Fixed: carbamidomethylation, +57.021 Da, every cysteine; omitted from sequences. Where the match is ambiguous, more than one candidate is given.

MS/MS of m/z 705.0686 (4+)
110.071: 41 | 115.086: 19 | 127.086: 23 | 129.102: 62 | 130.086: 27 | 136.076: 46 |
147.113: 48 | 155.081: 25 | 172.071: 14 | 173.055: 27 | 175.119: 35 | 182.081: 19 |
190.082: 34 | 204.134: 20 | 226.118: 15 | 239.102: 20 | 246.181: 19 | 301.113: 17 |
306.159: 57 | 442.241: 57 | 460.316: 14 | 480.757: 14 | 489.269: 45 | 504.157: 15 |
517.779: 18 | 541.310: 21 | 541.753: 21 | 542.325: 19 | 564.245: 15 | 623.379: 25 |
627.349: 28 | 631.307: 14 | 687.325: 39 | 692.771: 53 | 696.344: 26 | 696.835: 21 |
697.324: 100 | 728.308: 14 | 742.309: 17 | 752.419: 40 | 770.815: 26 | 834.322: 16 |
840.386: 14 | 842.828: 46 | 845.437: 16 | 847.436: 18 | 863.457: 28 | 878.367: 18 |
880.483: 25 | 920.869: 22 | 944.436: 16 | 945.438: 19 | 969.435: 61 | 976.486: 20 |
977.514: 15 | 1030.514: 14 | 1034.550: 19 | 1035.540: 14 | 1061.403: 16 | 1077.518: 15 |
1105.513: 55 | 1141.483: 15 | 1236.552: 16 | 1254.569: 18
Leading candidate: DGQPCMDHDRQTGEGVGPQEYTLVK
Reliability: good, 90%
Theoretical neutral mass: 2816.2494 Da | Precursor error: -1.5 ppm | Share of listed intensity explained: 35% | Stretches of unproven order: D1-G2, P4-G15, T22-L23
Peak assignments: [(147.113, "y1"), (246.181, "y2"), (460.316, "y4"), (623.379, "y5"), (752.419, "y6"), (880.483, "y7"), (489.269, "y8(2+)"), (1034.550, "y9"), (517.779, "y9(2+)"), (173.055, "b2"), (301.113, "b3"), (842.828, "b15(2+)"), (920.869, "b17(2+)"), (129.102, "y1-H2O"), (130.086, "y1-NH3"), (863.457, "y7-NH3"), (480.757, "y8-NH3(2+)"), (504.157, "internal PCMD"), (110.071, "immonium H"), (136.076, "immonium Y")]

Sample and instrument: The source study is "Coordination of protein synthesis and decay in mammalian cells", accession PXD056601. The origin of the sample is Mus musculus. The digest was prepared with trypsin. Instrument: Orbitrap Exploris 480 (fragmentation by HCD).